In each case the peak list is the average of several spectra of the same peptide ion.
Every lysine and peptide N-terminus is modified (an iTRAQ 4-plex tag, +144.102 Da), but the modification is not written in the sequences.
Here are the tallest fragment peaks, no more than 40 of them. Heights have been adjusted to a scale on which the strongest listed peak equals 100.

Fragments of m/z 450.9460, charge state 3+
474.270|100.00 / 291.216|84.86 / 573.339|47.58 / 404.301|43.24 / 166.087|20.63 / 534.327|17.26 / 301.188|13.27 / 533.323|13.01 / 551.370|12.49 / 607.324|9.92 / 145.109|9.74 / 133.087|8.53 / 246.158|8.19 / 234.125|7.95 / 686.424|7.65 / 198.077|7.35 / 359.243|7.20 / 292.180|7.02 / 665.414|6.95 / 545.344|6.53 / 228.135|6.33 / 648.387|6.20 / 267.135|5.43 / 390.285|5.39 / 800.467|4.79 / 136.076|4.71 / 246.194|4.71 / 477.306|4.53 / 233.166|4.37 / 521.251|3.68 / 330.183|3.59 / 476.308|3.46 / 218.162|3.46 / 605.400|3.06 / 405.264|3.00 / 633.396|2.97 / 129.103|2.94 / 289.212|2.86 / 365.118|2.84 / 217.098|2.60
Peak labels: 291.216 (y1 +K), 404.301 (y2 +L), 551.370 (y3 +F), 665.414 (y4 +N), 246.158 (b1 +T), 359.243 (b2 +I), 474.270 (b3 +D), 573.339 (b4 +V), 686.424 (b5 +L), 800.467 (b6 +N), 648.387 (y4-NH3), 218.162 (a1), 545.344 (a4), 228.135 (LN internal), 145.109 (intact tag)
Candidate sequences: {"TIDVLNFLK": "99%"}
PTMs: only the fixed ones
Calculated mass: 1349.8162 Da
Order not shown by the fragments: none

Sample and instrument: Sample source (organism): Plasmodium falciparum. Spectra were acquired by HCD fragmentation.